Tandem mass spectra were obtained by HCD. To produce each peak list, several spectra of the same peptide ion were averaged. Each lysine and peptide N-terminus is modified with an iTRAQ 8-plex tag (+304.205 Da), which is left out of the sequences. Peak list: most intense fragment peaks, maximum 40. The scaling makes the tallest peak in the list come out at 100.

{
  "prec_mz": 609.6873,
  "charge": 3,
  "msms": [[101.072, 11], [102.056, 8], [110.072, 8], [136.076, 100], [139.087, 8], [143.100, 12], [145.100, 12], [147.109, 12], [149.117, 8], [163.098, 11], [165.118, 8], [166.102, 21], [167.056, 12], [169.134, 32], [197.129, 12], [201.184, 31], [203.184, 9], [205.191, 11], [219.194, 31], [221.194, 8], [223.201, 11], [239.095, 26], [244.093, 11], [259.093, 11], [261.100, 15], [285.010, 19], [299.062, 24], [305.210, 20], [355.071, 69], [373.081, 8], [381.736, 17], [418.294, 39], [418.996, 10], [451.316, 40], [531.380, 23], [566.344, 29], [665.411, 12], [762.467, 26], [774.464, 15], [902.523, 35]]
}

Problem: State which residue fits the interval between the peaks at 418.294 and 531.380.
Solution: The spacing comes out at 113.086. That corresponds to leucine or isoleucine (L/I), residue mass 113.084.

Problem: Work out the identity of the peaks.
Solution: 136.08 -> Y immonium | 451.32 -> y1 | 418.29 -> b1 | 902.52 -> b6 | 169.13 -> internal-PV-28 | 566.34 -> y2 | 762.47 -> y4 | 531.38 -> b2 | 305.21 -> tag ion | 381.74 -> y4^2+ | 774.46 -> b4 | 197.13 -> internal-PV | 665.41 -> y3 | 101.07 -> Q immonium | 244.09 -> internal-QD

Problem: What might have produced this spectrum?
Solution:
* LIQDAGYPVDK: confident, 99%

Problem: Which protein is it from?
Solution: Universal stress protein C (uspC, P46888), residues 72 to 82.

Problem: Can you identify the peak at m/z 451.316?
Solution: The signal at m/z 451.316 corresponds to y1, namely the last residue (K), charge 1+.

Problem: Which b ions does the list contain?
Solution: b1, b2, b4 and b6.